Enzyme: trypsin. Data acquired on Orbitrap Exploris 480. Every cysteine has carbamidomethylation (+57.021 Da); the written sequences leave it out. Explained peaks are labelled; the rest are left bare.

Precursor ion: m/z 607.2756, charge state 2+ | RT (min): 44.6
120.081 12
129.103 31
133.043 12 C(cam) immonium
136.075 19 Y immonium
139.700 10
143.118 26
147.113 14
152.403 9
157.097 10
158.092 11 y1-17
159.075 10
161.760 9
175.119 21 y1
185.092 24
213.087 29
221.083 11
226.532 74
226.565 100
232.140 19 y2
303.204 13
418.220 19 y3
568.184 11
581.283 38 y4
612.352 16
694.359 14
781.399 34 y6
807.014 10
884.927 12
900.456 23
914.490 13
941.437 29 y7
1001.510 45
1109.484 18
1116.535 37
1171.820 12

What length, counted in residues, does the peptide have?
A total of 10 residues.

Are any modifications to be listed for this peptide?
The answer is no.

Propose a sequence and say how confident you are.
#1 NGTCSLYWGR, 99%

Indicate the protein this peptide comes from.
EH domain-containing protein (DAEQUDRAFT_689787, A0A165R204, Daedalea quercina), residues 152 to 161; the same sequence is also encoded elsewhere (other genes: 1).

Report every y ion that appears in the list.
y1, y2, y3, y4, y6 and y7.